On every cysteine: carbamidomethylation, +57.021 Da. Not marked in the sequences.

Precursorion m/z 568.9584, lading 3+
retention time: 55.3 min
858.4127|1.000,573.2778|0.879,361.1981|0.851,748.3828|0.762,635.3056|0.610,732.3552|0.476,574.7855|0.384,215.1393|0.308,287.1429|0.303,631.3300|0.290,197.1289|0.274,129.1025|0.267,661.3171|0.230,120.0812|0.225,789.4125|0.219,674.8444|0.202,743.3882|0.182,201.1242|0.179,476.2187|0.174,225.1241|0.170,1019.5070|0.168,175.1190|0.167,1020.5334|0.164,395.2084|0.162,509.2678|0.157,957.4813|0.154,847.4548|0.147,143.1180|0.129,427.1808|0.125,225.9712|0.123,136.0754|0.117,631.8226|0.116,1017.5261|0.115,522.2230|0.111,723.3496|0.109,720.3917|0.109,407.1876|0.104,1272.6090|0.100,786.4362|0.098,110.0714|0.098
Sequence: KYDDILVN[Deamidated]GLPDWR
Chance of being right: 0.99
Matched intensity: 55% | Cleavages seen: 11 of 13 | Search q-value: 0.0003 | Precursor neutral mass: 1703.853 Da | Residues the ladder does not order: K1-D3
What each peak is:
| m/z | ion |
|---|---|
| 175.1190 | y(1) |
| 361.1981 | y(2) |
| 476.2187 | y(3) |
| 573.2778 | y(4) |
| 287.1429 | y(4)++ |
| 743.3882 | y(6) |
| 858.4127 | y(7) |
| 957.4813 | y(8) |
| 407.1876 | b(3) |
| 522.2230 | b(4) |
| 635.3056 | b(5) |
| 748.3828 | b(6) |
| 847.4548 | b(7) |
| 1019.5070 | b(9) |
| 720.3917 | a(6) |
| 136.0754 | imm Y |

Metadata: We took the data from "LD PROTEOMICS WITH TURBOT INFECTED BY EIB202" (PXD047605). Sample organism: Scophthalmus maximus. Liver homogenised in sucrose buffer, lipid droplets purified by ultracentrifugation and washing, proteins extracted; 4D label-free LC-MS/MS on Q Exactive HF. Peptides were produced with trypsin as the protease. These are HCD spectra acquired on Q Exactive HF.